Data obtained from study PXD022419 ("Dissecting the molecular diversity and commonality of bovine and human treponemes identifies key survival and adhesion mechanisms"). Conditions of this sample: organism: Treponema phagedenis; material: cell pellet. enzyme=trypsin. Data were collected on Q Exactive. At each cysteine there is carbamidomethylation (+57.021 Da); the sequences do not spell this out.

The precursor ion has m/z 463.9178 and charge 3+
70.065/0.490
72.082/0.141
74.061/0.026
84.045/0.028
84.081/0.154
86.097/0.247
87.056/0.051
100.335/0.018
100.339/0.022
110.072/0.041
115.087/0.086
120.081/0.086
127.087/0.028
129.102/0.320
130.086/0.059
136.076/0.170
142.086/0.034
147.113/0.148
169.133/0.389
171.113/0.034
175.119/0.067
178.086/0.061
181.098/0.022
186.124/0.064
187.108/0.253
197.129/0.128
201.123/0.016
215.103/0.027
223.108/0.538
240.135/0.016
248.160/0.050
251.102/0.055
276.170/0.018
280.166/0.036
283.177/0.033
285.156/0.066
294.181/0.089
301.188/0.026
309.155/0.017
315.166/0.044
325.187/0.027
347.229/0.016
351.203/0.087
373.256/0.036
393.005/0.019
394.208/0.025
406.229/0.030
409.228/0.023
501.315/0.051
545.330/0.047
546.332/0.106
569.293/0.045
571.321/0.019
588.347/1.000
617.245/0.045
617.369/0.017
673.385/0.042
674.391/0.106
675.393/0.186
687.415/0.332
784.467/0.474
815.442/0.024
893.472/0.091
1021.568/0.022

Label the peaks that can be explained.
{"y_1": 147.113, "y_1++": 74.061, "y_2": 248.160, "y_4": 406.229, "y_5": 569.293, "y_8": 893.472, "y_9": 1021.568, "b_2": 215.103, "y_1-H2O": 129.102, "y_1-NH3": 130.086, "b_5-H2O++": 240.135, "a_2": 187.108, "internal PGK": 283.177, "internal PVQ": 325.187, "imm. P": 70.065, "imm. V": 72.082, "imm. Q-NH3": 84.045, "imm. K-NH3": 84.081, "imm. Y": 136.076}

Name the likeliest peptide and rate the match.
DVPGKPVQYGTTK (0.99)
Apparently also in the isolation window: AAPVSQVVR, 2+, precursor 463.77. Ions: y_1 175.119, y_3 373.256, y_4 501.315, y_5 588.347, y_6 687.415, y_7 784.467